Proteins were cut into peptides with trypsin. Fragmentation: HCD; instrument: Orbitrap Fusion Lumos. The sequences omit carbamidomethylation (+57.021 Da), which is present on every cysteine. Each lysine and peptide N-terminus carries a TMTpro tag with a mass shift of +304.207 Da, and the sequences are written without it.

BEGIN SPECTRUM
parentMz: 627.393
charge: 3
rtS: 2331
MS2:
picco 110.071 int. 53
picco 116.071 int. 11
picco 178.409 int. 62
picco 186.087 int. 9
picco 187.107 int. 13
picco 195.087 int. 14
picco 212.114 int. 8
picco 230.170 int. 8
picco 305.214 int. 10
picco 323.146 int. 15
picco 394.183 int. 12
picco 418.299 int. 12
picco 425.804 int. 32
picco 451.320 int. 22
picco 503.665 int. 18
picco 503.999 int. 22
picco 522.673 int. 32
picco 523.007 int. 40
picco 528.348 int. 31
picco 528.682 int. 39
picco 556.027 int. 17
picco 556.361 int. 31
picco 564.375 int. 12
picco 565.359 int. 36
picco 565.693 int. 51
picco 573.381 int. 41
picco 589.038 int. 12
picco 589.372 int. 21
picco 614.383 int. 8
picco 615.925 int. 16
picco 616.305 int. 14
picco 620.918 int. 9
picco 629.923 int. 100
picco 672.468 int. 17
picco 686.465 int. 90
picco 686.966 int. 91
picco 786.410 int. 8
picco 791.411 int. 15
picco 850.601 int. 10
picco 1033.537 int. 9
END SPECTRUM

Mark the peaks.
y1 +P = 116.071 | y2 +A = 187.107 | b1 +L = 418.299 | b2 +K = 850.601 | b2^2 = 425.804 | b5^2 +PPT = 573.381 | b6^2 +L = 629.923 | b7^2 +I = 686.465 | b5-H2O^2 = 564.375 | b6-H2O^2 = 620.918 | int HGQ = 323.146 | int HGQA = 394.183 | Imm-H = 110.071 | tag ion = 305.214 | b7^2 iso1 = 686.966

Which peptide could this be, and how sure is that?
LKPPTLIHGQAP
Chance of being right: 99%
Competing matches: none in contention

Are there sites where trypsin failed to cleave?
It has none.

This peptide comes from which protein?
Ran-binding protein 3 (RANBP3, Q9H6Z4), residues 144 to 155.

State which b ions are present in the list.
b1, b2, b5, b6 and b7.